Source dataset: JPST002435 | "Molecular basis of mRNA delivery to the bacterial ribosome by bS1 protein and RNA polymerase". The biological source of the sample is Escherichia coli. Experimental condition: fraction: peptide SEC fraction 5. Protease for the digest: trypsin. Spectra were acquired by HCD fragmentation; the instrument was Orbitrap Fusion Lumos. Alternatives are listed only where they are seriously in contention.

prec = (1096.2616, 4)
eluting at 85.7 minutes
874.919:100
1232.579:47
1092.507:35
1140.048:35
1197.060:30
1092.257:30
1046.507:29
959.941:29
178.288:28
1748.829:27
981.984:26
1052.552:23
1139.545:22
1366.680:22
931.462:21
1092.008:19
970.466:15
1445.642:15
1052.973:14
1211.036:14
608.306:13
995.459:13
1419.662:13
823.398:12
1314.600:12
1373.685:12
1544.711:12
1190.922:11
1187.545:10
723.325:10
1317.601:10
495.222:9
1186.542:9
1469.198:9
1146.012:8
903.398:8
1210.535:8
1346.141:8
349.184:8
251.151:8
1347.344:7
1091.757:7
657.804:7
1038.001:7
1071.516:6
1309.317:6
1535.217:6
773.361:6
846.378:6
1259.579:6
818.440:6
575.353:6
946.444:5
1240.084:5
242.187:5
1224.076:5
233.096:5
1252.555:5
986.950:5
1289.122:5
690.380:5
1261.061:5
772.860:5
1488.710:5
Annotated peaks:
b2: 251.15
y3: 349.18
b4: 495.22
y5: 575.35
b5: 608.31
b11++: 657.80
y6: 690.38
b12++: 723.33
b13++: 772.86
b13++ 13C: 773.36
y7: 818.44
b7: 823.40
b14++: 846.38
y15++: 874.92
b15++: 903.40
y16++: 931.46
b16++: 959.94
b8: 970.47
y17++: 981.98
b17-NH3++: 986.95
b17++: 995.46
y18-NH3++: 1038.00
y18++: 1046.51
y9: 1052.55
b18++: 1052.97
b9: 1071.52
precursor-H2O++++: 1091.76
precursor-NH3++++: 1092.01
precursor-NH3++++ 13C: 1092.26
precursor-NH3++++ 13C2: 1092.51
y19++: 1139.55
y19++ 13C: 1140.05
b19++: 1146.01
b10: 1186.54
b10 13C: 1187.55
y20++: 1197.06
b20++: 1210.54
b20++ 13C: 1211.04
y21-NH3++: 1224.08
y21++: 1232.58
b21-NH3++: 1252.56
b21++: 1261.06
y22++: 1289.12
b11: 1314.60
b22++: 1317.60
y23++: 1346.14
y12: 1373.69
y24++: 1419.66
b12: 1445.64
y25++: 1469.20
y13: 1488.71
b13: 1544.71
y15: 1748.83
Sequence: LHDEISQFTDQMVM(+15.99)NLADWETLPYDSFSPHQDIISSR
Assignment confidence: firm
Theoretical neutral mass: 4380.9944 Da; Mass error: +5.2 ppm; Cleavages seen: 26 of 36; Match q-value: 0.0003; Source protein: Transcription-repair-coupling factor (mfd, P30958); Order taken from the database: L1-H2, D3-E4, S6-Q7, P23-Y24, S26-S28, P29-H30, S35-R37